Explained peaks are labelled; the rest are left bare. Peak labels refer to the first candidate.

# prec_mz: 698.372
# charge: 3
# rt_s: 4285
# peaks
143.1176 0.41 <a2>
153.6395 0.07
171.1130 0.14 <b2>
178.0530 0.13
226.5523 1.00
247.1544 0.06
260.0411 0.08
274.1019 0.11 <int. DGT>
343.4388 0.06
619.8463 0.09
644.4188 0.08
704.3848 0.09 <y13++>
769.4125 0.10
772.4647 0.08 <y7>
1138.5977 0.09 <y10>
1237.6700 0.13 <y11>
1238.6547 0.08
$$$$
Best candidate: AVDGTIEAVVNDHGLVQVTR (90%)
Modified residues: none; Molecular formula: C89H149N27O31; Bond coverage: 5 of 19; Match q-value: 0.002; Taxon: Fervidobacterium islandicum; Residues whose order the peaks leave open: A1-V2, D3-E7, A8-V9, N11-H13, G14-R20

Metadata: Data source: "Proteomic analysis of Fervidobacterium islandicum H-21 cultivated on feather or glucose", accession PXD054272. The sample under study is from Fervidobacterium islandicum. Sample details: strain: H-21; genome: CP126499. Proteins were proteolysed with trypsin. The instrument in this experiment was Orbitrap Exploris 480.